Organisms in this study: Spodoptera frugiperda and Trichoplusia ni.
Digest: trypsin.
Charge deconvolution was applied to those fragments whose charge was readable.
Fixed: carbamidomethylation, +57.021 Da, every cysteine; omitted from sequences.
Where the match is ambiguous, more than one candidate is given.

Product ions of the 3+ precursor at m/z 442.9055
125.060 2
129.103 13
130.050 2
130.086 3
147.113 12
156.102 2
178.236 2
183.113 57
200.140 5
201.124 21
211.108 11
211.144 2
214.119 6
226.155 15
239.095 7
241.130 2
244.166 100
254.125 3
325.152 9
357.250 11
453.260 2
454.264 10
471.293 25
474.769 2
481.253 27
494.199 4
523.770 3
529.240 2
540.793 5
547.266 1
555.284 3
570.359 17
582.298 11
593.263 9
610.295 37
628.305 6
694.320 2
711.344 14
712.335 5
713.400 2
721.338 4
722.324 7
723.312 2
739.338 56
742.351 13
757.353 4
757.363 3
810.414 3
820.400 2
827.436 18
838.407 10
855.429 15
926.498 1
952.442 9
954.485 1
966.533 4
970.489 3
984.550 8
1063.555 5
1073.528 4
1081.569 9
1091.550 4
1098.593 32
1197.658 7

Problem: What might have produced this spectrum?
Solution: EVNREEVNLPK (very strong, 99%)

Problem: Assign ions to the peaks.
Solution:
244.166	y2
739.338	b6-H2O
610.295	b5-H2O
1098.593	y9
481.253	b4-H2O
471.293	y4
201.124	a2
570.359	y5
226.155	y2-H2O
129.103	y1-H2O
147.113	y1
211.108	b2-H2O
357.250	y3
838.407	b7-H2O
454.264	y4-NH3
325.152	b3-H2O
1081.569	y9-NH3
952.442	b8-H2O
984.550	y8
1197.658	y10
214.119	VN internal
628.305	b5
540.793	y9-H2O 2+
757.353	b6
966.533	y8-H2O
130.086	y1-NH3
241.130	b4-H2O 2+
211.144	LP internal
529.240	NREE internal

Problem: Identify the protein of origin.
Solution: X-ray repair cross-complementing protein 6-like (LOC113494785, A0A7E5VL89, Trichoplusia ni), residues 186 to 196.

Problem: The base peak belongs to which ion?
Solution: The annotation at m/z 244.166 is y2, which stands for the last 2 residues (PK), charge 1+.

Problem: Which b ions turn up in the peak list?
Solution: b5 and b6.

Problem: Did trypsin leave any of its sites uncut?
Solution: Yes, 1: after R4.